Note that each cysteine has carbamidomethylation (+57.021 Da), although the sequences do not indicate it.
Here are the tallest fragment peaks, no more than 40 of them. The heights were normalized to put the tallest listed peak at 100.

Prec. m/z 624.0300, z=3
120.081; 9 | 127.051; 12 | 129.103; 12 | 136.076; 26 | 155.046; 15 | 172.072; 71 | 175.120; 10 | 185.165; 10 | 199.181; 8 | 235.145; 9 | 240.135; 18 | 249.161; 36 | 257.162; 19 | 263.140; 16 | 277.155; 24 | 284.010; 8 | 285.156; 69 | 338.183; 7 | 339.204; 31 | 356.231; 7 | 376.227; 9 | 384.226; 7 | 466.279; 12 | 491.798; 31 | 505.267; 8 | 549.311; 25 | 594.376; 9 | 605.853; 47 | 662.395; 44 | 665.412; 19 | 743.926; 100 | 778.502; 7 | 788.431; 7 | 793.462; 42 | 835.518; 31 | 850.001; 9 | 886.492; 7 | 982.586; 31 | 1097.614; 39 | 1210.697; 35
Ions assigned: 120.081 is imm F, 136.076 is imm Y, 155.046 is b_2-NH3, 172.072 is b_2, 175.120 is y_1, 235.145 is internal-VY-CO, 249.161 is internal-YI-CO, 257.162 is a_3, 263.140 is internal-VY, 277.155 is internal-YI, 285.156 is b_3, 338.183 is y_2, 356.231 is a_4, 376.227 is internal-LVY, 384.226 is b_4, 466.279 is y_3, 491.798 is y_8++, 505.267 is internal-YIID, 549.311 is y_9++, 594.376 is y_4, 605.853 is y_10++, 662.395 is y_11++, 665.412 is y_5, 743.926 is y_12++, 778.502 is y_6, 793.462 is y_13++, 835.518 is y_7, 850.001 is y_14++, 982.586 is y_8, 1097.614 is y_9, 1210.697 is y_10
Proposed sequence: GNLVYIIDFGLAKKYR
ID confidence: 0.99
Other possibilities: none in contention
Modified residues: none | Calculated monoisotopic mass: 1869.0513 Da | Mass error: +9.0 ppm | Matched intensity: 88% | Cleavages seen: 14 of 15 | Observed mass: 1869.068 Da | Order taken from the database: G1-N2

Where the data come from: Sample origin: Homo sapiens. The proteins underwent trypsin digestion. Ions fragmented via HCD.